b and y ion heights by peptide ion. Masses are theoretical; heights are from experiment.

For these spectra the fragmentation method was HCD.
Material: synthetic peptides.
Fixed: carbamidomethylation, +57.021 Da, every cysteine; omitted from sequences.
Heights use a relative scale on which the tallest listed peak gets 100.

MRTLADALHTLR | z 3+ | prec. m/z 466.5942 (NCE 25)
175.12=8 [y1],
263.66=86 [y4²⁺],
287.16=2 [b5²⁺],
288.15=2 [b2],
288.20=10 [y2],
320.20=17 [y5²⁺],
344.68=7 [b6²⁺],
355.72=61 [y6²⁺],
380.19=12 [b7²⁺],
389.25=62 [y3],
413.23=5 [y7²⁺],
436.74=3 [b8²⁺],
448.75=2 [y8²⁺],
502.28=5 [b4],
505.27=21 [b9²⁺],
526.31=100 [y4],
555.79=5 [b10²⁺],
555.82=2 [y10²⁺],
573.32=6 [b5],
612.33=2 [b11²⁺],
639.39=12 [y5],
688.34=65 [b6],
710.43=3 [y6],
759.38=66 [b7],
825.46=3 [y7],
872.47=51 [b8]

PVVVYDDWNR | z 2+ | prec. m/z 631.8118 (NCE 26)
175.12=3 [y1],
197.13=100 [b2],
289.16=2 [y2],
296.20=68 [b3],
395.27=19 [b4],
434.68=1 [y6²⁺],
475.24=12 [y3],
558.33=3 [b5],
590.27=11 [y4],
673.36=2 [b6],
705.30=16 [y5],
868.36=53 [y6],
967.43=52 [y7],
1066.50=72 [y8],
1165.56=10 [y9]

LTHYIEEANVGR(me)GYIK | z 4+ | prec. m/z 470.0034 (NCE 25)
147.11=20 [y1],
215.14=2 [b2],
258.13=1 [b4²⁺],
260.20=6 [y2],
314.68=3 [b5²⁺],
352.20=21 [b3],
354.21=28 [y6²⁺],
379.20=11 [b6²⁺],
403.75=27 [y7²⁺],
443.72=7 [b7²⁺],
460.77=72 [y8²⁺],
496.29=87 [y9²⁺],
515.26=35 [b4],
554.96=20 [y14³⁺],
560.81=100 [y10²⁺],
588.64=89 [y15³⁺],
625.33=81 [y11²⁺],
628.35=26 [b5],
681.87=14 [y12²⁺],
707.42=13 [y6],
757.39=21 [b6],
763.40=28 [y13²⁺],
806.49=2 [y7],
809.40=6 [b14²⁺],
886.43=11 [b7],
920.53=2 [y8],
957.47=5 [b8]

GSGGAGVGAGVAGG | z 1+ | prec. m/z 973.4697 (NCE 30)
204.10=34 [y3],
330.14=23 [b5],
387.16=36 [b6],
486.23=66 [b7],
488.25=100 [y7],
543.25=38 [b8],
614.29=50 [b9],
644.34=32 [y9],
671.31=57 [b10],
770.38=66 [b11],
841.42=30 [b12],
898.44=30 [b13]

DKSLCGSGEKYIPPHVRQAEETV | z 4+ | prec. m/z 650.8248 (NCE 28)
110.07=16 [imm H],
118.09=84 [y1],
219.13=100 [y2],
244.13=42 [b2],
331.16=16 [b3],
531.75=5 [b10²⁺],
583.30=11 [y10²⁺],
590.29=11 [b16³⁺],
604.28=26 [b5],
613.28=37 [b11²⁺],
631.83=47 [y11²⁺],
642.33=37 [b17³⁺],
647.33=16 [y17³⁺],
669.82=63 [b12²⁺],
708.69=11 [b19³⁺],
718.35=16 [b13²⁺],
751.71=26 [b20³⁺],
757.38=26 [y20³⁺],
786.39=58 [y21³⁺],
794.72=95 [b21³⁺],
828.40=58 [b22³⁺],
832.42=16 [y7],
931.48=21 [y8],
1338.64=11 [b12]